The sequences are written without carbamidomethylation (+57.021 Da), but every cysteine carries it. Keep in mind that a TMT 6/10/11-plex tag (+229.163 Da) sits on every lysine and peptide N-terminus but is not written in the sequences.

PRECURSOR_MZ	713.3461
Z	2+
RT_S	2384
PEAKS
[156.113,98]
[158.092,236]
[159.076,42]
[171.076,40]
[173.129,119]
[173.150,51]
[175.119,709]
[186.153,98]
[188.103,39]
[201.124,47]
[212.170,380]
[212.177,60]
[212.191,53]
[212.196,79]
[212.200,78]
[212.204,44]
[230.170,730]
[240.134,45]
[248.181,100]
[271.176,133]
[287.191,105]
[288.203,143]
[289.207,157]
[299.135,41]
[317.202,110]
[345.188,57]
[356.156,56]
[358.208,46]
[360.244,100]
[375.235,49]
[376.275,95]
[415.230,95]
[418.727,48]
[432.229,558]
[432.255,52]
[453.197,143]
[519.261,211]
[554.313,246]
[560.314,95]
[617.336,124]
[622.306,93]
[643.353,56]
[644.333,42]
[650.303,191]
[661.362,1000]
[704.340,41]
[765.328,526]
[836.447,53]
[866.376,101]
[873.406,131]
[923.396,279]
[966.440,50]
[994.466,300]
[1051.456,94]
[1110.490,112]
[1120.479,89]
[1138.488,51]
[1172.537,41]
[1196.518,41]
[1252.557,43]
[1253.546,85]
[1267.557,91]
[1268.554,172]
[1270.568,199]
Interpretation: SDSMDTGAGSIR (0.99)
Modifications: only the fixed ones | Chemical formula: C53[13C]4H97N16[15N]O23S | Calculated monoisotopic mass: 1424.6768 Da | Error: +0.6 ppm | Share of listed intensity explained: 68% | Cleavages seen: 11 of 11 | From protein: ATPase inhibitor, mitochondrial (Atp5if1, O35143) | Position in protein: 30-41 | Species: Mus musculus
Fragment assignments: 175.119 -> y1; 288.203 -> y2; 375.235 -> y3; 432.255 -> y4; 560.314 -> y6; 661.362 -> y7; 994.466 -> y10; 317.202 -> b1; 432.229 -> b2; 519.261 -> b3; 650.303 -> b4; 765.328 -> b5; 866.376 -> b6; 923.396 -> b7; 1051.456 -> b9; 1138.488 -> b10; 158.092 -> y1-NH3; 271.176 -> y2-NH3; 358.208 -> y3-NH3; 415.230 -> y4-NH3; 643.353 -> y7-H2O; 644.333 -> y7-NH3; 1120.479 -> b10-H2O; 289.207 -> a1; 622.306 -> a4; 1110.490 -> a10; 704.340 -> precursor-H2O^2; 159.076 -> internal TG; 173.129 -> internal SI-CO; 201.124 -> internal SI; 230.170 -> tag ion

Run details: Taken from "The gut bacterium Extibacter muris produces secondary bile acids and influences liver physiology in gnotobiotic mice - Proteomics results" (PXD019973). The material is from Mus musculus. Sample conditions: material: liver. Digestion was done with trypsin. Spectrometer: Q Exactive HF.